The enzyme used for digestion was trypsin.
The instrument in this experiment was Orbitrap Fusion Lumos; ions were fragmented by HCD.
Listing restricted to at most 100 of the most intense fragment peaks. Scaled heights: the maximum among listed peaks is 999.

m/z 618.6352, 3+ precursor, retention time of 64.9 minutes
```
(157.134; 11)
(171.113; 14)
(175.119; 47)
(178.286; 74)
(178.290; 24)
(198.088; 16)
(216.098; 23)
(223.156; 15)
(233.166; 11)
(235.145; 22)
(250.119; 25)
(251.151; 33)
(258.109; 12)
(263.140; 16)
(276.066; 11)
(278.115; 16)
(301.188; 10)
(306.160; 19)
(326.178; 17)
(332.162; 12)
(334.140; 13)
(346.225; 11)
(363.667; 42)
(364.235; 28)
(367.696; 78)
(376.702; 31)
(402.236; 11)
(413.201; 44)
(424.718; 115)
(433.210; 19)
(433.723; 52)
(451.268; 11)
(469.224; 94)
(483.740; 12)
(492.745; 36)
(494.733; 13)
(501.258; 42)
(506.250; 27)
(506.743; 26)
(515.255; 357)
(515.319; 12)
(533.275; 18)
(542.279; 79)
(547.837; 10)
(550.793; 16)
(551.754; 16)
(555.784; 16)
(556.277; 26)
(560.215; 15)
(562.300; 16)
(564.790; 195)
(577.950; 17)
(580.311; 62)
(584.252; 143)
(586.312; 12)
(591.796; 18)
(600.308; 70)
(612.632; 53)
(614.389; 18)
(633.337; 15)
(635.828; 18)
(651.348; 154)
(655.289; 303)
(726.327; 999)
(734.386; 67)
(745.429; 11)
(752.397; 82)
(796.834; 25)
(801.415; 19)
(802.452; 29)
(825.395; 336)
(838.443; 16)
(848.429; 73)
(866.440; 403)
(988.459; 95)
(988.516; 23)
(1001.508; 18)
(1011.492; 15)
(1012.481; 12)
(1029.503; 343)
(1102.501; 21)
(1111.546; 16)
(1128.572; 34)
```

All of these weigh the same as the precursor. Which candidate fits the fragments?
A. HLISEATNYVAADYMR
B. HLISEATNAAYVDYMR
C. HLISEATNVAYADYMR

(A)

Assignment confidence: 99%
Matched peaks:
175.119  y1
306.160  y2
469.224  y3
584.252  y4
655.289  y5
726.327  y6
363.667  y6^2
825.395  y7
413.201  y7^2
988.459  y8
494.733  y8^2
1102.501  y9
551.754  y9^2
251.151  b2
364.235  b3
451.268  b4
580.311  b5
651.348  b6
326.178  b6^2
752.397  b7
376.702  b7^2
866.440  b8
433.723  b8^2
1029.503  b9
515.255  b9^2
1128.572  b10
564.790  b10^2
600.308  b11^2
635.828  b12^2
346.225  b3-H2O
562.300  b5-H2O
633.337  b6-H2O
734.386  b7-H2O
367.696  b7-H2O^2
848.429  b8-H2O
424.718  b8-H2O^2
1011.492  b9-H2O
1012.481  b9-NH3
506.250  b9-H2O^2
506.743  b9-NH3^2
1111.546  b10-NH3
555.784  b10-H2O^2
556.277  b10-NH3^2
591.796  b11-NH3^2
223.156  a2
838.443  a8
1001.508  a9
612.632  prec-H2O^3
171.113  int VA
198.088  int TN-H2O
216.098  int TN
235.145  int YV-CO
250.119  int NY-CO
258.109  int AAD
263.140  int YV
278.115  int NY